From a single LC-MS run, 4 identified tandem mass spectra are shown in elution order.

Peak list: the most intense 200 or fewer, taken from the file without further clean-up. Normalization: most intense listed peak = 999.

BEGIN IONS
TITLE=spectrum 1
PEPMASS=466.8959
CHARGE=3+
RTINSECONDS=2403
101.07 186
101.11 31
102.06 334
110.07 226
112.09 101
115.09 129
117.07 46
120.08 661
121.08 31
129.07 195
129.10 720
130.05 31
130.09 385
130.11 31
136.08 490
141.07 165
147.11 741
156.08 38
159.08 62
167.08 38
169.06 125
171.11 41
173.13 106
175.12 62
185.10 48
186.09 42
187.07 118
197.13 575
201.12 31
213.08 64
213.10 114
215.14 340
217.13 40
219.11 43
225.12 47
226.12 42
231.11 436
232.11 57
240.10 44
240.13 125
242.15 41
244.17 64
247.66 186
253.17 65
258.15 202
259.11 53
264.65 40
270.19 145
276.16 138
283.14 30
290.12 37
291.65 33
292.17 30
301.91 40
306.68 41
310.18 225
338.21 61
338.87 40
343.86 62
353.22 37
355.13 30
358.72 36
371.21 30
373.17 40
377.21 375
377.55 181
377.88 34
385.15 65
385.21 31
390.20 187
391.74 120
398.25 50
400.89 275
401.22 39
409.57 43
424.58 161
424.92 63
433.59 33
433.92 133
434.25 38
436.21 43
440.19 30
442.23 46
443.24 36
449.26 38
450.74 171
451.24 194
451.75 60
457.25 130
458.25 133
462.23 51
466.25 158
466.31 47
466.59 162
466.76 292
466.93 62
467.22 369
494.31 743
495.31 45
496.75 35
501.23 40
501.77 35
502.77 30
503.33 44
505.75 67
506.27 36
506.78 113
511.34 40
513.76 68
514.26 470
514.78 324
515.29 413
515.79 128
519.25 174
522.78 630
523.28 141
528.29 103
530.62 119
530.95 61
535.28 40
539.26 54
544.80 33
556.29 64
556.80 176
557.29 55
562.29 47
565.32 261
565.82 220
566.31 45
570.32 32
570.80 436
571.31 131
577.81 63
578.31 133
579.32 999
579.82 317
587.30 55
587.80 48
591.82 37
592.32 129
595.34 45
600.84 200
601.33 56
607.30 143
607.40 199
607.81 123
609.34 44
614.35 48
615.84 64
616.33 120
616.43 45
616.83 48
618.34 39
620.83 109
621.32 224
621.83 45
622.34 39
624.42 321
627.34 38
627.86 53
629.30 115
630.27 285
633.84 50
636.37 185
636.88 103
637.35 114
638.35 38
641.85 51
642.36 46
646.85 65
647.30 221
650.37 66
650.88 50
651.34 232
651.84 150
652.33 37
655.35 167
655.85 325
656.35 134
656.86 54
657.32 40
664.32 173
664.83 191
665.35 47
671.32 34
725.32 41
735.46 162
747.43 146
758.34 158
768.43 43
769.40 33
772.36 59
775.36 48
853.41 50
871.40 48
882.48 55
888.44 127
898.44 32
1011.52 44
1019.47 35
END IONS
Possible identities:
1. ANN[Deamidated]RVADEAFYK (strong, 85%)
2. AN[Deamidated]NRVADEAFYK (very weak, 5%)
Same sequence; the site is what is uncertain.
Mods: deamidation on N3
Mass error: +5.9 ppm
Observed mass: 1397.666 Da
Order not fixed by the main ion series: N3-V5
Fragment annotation (top candidate): 101.11 -> K immonium | 102.06 -> E immonium | 112.09 -> R-NH3 immonium | 120.08 -> F immonium | 121.08 -> F immonium 13C | 129.10 -> y1-H2O | 130.09 -> y1-NH3 | 130.11 -> y1-H2O 13C | 136.08 -> Y immonium | 147.11 -> y1 | 169.06 -> b2-NH3 | 186.09 -> b2 | 264.65 -> y4²⁺ | 292.17 -> y2-H2O | 310.18 -> y2 | 436.21 -> b8²⁺ | 440.19 -> b4-NH3 | 457.25 -> y3 | 528.29 -> y4 | 539.26 -> b5-NH3 | 556.29 -> b5 | 607.30 -> y10²⁺ | 627.34 -> b6 | 657.32 -> y5 | 664.32 -> y11²⁺ | 725.32 -> b7-NH3 | 772.36 -> y6 | 871.40 -> b8

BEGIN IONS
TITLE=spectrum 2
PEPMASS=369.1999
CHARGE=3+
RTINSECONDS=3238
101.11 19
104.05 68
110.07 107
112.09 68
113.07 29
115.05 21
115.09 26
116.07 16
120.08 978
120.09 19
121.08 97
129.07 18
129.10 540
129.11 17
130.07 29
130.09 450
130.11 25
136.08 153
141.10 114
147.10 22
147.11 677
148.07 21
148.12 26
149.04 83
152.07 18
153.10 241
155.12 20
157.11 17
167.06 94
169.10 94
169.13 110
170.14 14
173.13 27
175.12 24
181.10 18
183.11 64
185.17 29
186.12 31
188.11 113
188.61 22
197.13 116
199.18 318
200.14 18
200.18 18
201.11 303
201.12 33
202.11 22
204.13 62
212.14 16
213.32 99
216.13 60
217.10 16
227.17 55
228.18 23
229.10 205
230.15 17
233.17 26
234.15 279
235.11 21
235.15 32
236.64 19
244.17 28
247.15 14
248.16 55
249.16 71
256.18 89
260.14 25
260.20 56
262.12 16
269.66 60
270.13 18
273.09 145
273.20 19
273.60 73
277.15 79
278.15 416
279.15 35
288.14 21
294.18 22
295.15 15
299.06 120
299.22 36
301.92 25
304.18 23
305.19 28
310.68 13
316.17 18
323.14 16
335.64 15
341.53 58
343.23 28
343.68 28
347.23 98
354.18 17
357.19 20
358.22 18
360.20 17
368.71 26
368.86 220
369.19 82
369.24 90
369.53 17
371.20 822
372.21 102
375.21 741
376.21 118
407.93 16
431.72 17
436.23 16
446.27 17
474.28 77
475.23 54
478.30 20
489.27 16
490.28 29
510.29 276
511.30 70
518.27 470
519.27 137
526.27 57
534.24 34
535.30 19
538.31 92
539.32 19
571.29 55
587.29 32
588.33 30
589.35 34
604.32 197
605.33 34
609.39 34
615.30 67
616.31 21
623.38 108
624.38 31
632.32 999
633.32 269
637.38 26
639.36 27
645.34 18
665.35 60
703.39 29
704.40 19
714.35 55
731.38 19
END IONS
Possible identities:
1. RVDFNVPMK (very strong, 99%)
Mods: none
Mass error: +2.6 ppm
Observed mass: 1104.578 Da
Cleavage: one end was not made by the enzyme
Order not fixed by the main ion series: R1-V2
Fragment annotation: 101.11 -> K immonium | 104.05 -> M immonium | 112.09 -> R-NH3 immonium | 120.08 -> b2-NH3²⁺ | 129.10 -> y1-H2O | 130.09 -> y1-NH3 | 147.11 -> y1 | 148.12 -> y1 13C | 169.13 -> int(VP-CO) | 170.14 -> int(VP-CO) 13C | 188.11 -> y3²⁺ | 188.61 -> y3²⁺ 13C | 197.13 -> int(VP) | 201.11 -> int(PM-CO) | 202.11 -> int(PM-CO) 13C | 228.18 -> a2 | 229.10 -> int(PM) | 256.18 -> b2 | 260.14 -> y2-H2O | 262.12 -> int(FN) | 278.15 -> y2 | 279.15 -> y2 13C | 354.18 -> b3-NH3 | 357.19 -> b6-H2O²⁺ | 371.20 -> b3 | 372.21 -> b3 13C | 375.21 -> y3 | 376.21 -> y3 13C | 474.28 -> y4 | 490.28 -> a4 | 518.27 -> b4 | 519.27 -> b4 13C | 571.29 -> y5-NH3 | 604.32 -> a5 | 605.33 -> a5 13C | 615.30 -> b5-NH3 | 632.32 -> b5 | 633.32 -> b5 13C | 714.35 -> b6-NH3

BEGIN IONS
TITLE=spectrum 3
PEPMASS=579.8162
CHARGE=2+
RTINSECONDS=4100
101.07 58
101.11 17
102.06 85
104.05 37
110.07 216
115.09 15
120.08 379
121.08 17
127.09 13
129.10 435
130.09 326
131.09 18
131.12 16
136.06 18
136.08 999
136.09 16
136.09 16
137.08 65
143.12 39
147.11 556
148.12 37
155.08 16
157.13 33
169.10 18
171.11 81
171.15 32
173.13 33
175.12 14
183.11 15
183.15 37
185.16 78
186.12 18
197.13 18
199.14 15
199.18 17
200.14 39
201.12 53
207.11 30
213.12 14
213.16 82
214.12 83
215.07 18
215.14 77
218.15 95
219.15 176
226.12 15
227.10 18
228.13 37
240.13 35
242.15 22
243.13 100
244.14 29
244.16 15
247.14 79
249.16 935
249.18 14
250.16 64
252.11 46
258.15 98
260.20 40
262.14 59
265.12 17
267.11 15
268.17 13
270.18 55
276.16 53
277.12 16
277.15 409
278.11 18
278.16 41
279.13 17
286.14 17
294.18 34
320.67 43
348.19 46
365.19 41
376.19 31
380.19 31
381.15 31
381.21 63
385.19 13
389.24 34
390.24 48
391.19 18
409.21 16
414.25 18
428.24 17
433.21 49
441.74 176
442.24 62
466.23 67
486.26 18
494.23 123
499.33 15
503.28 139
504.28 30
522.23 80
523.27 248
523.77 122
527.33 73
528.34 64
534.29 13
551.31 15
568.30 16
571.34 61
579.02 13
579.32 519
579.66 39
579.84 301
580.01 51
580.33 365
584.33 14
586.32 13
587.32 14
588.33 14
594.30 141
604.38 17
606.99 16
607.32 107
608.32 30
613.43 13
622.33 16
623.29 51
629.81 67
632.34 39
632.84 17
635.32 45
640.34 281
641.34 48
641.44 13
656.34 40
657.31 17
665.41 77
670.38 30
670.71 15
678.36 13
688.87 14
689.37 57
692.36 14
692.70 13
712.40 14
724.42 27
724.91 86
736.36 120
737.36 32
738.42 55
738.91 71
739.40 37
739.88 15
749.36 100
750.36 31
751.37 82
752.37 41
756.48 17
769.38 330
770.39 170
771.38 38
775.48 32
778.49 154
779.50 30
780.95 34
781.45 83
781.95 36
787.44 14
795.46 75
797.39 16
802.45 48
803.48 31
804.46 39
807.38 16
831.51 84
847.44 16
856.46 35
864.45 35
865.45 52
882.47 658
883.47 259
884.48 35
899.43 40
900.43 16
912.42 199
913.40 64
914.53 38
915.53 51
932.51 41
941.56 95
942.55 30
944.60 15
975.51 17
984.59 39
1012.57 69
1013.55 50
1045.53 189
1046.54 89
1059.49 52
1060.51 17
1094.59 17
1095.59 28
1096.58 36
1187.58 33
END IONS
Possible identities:
1. LYLEHNLEK (strong, 90%)
Mods: none
Mass error: +8.4 ppm
Observed mass: 1157.618 Da
Cleavage: one end was not made by the enzyme
Order not fixed by the main ion series: none
Fragment annotation: 101.11 -> K immonium | 102.06 -> E immonium | 110.07 -> H immonium | 129.10 -> y1-H2O | 130.09 -> y1-NH3 | 131.09 -> y1-NH3 13C | 136.08 -> Y immonium | 137.08 -> Y immonium 13C | 147.11 -> y1 | 148.12 -> y1 13C | 200.14 -> int(NL-CO) | 215.14 -> int(LE-CO) | 228.13 -> int(NL) | 243.13 -> int(LE) | 244.14 -> int(LE) 13C | 249.16 -> a2 | 250.16 -> a2 13C | 252.11 -> int(HN) | 258.15 -> y2-H2O | 267.11 -> int(EH) | 276.16 -> y2 | 277.15 -> b2 | 278.16 -> b2 13C | 320.67 -> y5²⁺ | 365.19 -> int(HNL) | 376.19 -> y6-H2O²⁺ | 380.19 -> int(LEH) | 381.15 -> int(EHN) | 385.19 -> y6²⁺ | 389.24 -> y3 | 390.24 -> b3 | 441.74 -> y7²⁺ | 442.24 -> y7²⁺ 13C | 486.26 -> y4-NH3 | 494.23 -> int(LEHN) | 503.28 -> y4 | 504.28 -> y4 13C | 523.27 -> y8²⁺ | 523.77 -> y8²⁺ 13C | 622.33 -> y5-H2O | 640.34 -> y5 | 641.34 -> y5 13C | 656.34 -> b5 | 751.37 -> y6-H2O | 769.38 -> y6 | 770.39 -> y6 13C | 771.38 -> y6 13C2 | 865.45 -> b7-H2O | 882.47 -> y7 | 883.47 -> y7 13C | 884.48 -> y7 13C2 | 1045.53 -> y8 | 1046.54 -> y8 13C

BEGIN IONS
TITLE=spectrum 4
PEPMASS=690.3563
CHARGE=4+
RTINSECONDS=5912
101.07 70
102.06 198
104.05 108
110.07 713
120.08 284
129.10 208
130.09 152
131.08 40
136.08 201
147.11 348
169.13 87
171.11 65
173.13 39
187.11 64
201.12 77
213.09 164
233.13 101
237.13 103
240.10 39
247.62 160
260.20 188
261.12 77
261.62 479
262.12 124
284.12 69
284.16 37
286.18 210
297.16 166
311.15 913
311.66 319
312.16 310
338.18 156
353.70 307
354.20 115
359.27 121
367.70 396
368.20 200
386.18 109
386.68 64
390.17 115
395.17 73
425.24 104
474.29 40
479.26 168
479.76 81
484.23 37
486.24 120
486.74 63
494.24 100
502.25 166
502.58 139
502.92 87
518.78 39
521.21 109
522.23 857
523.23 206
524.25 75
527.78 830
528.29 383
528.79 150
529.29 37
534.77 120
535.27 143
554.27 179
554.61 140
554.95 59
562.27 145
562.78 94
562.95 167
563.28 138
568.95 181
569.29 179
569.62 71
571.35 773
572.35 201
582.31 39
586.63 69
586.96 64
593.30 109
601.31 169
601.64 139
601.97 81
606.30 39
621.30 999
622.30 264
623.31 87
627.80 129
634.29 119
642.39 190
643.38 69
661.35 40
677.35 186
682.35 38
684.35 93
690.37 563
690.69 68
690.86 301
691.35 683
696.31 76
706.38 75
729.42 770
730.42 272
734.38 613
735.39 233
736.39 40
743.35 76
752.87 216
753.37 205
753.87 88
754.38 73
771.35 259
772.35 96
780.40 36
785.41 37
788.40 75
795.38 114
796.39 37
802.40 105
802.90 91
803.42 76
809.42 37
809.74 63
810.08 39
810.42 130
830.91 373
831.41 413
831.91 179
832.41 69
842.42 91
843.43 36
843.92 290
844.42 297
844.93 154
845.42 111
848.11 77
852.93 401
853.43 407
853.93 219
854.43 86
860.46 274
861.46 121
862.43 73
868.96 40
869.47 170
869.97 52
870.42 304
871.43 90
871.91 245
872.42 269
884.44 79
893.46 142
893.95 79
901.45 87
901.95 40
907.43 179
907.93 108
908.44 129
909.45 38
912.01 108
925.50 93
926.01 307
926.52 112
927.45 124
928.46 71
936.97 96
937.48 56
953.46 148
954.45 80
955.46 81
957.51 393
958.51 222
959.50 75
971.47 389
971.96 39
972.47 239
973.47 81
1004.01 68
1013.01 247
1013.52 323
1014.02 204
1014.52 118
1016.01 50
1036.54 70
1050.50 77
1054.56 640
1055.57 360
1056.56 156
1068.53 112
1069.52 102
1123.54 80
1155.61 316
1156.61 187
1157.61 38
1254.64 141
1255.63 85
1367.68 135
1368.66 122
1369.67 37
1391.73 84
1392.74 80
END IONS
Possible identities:
1. PGETHVIPYEMLHVTPPMSAPDVLK (very strong, 99%)
Mods: none
Mass error: +3.3 ppm
Observed mass: 2757.396 Da
Order not fixed by the main ion series: P1-E3, T4-H5, P8-E10
Fragment annotation: 102.06 -> E immonium | 104.05 -> M immonium | 110.07 -> H immonium | 129.10 -> y1-H2O | 130.09 -> y1-NH3 | 136.08 -> Y immonium | 147.11 -> y1 | 173.13 -> int(VT-CO) | 201.12 -> int(VT) | 213.09 -> int(PD) | 233.13 -> int(PY-CO) | 237.13 -> int(HV) | 260.20 -> y2 | 261.12 -> int(PY) | 261.62 -> b5²⁺ | 262.12 -> b5²⁺ 13C | 284.12 -> b3 | 286.18 -> y5²⁺ | 311.15 -> b6²⁺ | 311.66 -> b6²⁺ 13C | 312.16 -> int(PDV) | 338.18 -> int(THV) | 359.27 -> y3 | 367.70 -> b7²⁺ | 368.20 -> b7²⁺ 13C | 390.17 -> int(PYE) | 425.24 -> int(PDVL) | 474.29 -> y4 | 479.26 -> y9²⁺ | 479.76 -> y9²⁺ 13C | 494.24 -> a5 | 502.25 -> b13³⁺ | 502.58 -> b13³⁺ 13C | 502.92 -> b13³⁺ 13C2 | 518.78 -> y10-H2O²⁺ | 521.21 -> int(PYEM) | 522.23 -> b5 | 523.23 -> b5 13C | 527.78 -> y10²⁺ | 528.29 -> y10²⁺ 13C | 528.79 -> y10²⁺ 13C2 | 529.29 -> y10²⁺ 13C3 | 535.27 -> b14³⁺ | 562.27 -> b10²⁺ | 562.78 -> b10²⁺ 13C | 568.95 -> b15³⁺ | 569.29 -> b15³⁺ 13C | 569.62 -> b15³⁺ 13C2 | 571.35 -> y5 | 572.35 -> y5 13C | 593.30 -> a6 | 601.31 -> b16³⁺ | 601.64 -> b16³⁺ 13C | 601.97 -> b16³⁺ 13C2 | 621.30 -> b6 | 622.30 -> b6 13C | 623.31 -> b6 13C2 | 627.80 -> b11²⁺ | 634.29 -> int(PYEML) | 642.39 -> y6 | 729.42 -> y7 | 730.42 -> y7 13C | 734.38 -> b7 | 735.39 -> b7 13C | 736.39 -> b7 13C2 | 752.87 -> b13²⁺ | 753.37 -> b13²⁺ 13C | 753.87 -> b13²⁺ 13C2 | 754.38 -> b13²⁺ 13C3 | 771.35 -> int(PYEMLH) | 772.35 -> int(PYEMLH) 13C | 802.40 -> b14²⁺ | 802.90 -> b14²⁺ 13C | 809.42 -> y15-H2O²⁺ | 843.92 -> b15-H2O²⁺ | 844.42 -> b15-H2O²⁺ 13C | 852.93 -> b15²⁺ | 853.43 -> b15²⁺ 13C | 853.93 -> b15²⁺ 13C2 | 854.43 -> b15²⁺ 13C3 | 860.46 -> y8 | 861.46 -> y8 13C | 901.45 -> b16²⁺ | 901.95 -> b16²⁺ 13C | 957.51 -> y9 | 958.51 -> y9 13C | 1004.01 -> y18-H2O²⁺ | 1013.01 -> y18²⁺ | 1013.52 -> y18²⁺ 13C | 1014.02 -> y18²⁺ 13C2 | 1014.52 -> y18²⁺ 13C3 | 1036.54 -> y10-H2O | 1054.56 -> y10 | 1055.57 -> y10 13C | 1123.54 -> b10 | 1155.61 -> y11 | 1156.61 -> y11 13C | 1157.61 -> y11 13C2 | 1367.68 -> b12 | 1391.73 -> y13

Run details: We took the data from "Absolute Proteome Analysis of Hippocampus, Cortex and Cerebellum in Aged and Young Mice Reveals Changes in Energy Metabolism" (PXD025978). The sample derives from Mus musculus. Experimental condition: strain: C57BL/10J; extract: SDS lysate, MED FASP LysC and trypsin digest. The proteins had been digested by trypsin. Mass spectrometer Q Exactive HF, fragmentation HCD.